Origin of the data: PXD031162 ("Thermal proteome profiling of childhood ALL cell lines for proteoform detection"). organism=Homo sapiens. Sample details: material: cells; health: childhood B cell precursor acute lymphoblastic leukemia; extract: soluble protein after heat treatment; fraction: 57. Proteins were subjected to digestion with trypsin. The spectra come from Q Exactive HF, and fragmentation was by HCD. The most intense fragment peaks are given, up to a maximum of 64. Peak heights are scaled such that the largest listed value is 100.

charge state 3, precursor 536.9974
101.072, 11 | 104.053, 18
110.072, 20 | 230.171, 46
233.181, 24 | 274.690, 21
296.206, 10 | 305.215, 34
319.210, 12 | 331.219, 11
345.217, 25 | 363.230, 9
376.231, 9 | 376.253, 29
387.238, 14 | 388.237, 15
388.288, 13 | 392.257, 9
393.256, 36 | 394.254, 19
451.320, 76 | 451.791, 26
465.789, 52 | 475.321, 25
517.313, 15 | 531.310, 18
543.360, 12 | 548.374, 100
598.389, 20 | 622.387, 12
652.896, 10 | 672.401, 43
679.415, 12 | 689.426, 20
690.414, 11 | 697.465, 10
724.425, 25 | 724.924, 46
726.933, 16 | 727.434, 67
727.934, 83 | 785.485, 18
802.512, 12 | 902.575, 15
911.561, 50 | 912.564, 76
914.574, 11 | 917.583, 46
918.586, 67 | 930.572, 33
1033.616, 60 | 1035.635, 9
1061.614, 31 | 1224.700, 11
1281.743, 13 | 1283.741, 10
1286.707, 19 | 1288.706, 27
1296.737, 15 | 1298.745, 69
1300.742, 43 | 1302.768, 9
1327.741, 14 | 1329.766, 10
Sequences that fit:
* [TMTpro]-RVEIQMPK[TMTpro]: confident, 98%
Mods: a TMTpro tag on the N-terminus and a TMTpro tag on K8
Chemical formula: C59[13C]14H127N15[15N]4O18S
Theoretical neutral mass: 1607.9678 Da
Error: +1.6 ppm
Explained intensity: 39%
Stretches of unproven order: R1-E3
Fragment ions: 101.072 = imm Q, 104.053 = imm M, 274.690 = y2^2, 305.215 = whole tag, 345.217 = b3^2, 451.320 = y1, 465.789 = b5^2, 531.310 = b6^2, 543.360 = b2-NH3, 548.374 = y2, 672.401 = b3-NH3, 679.415 = y3, 689.426 = b3, 785.485 = b4-NH3, 802.512 = b4, 902.575 = a5, 912.564 = b5-H2O, 930.572 = b5, 1033.616 = a6, 1061.614 = b6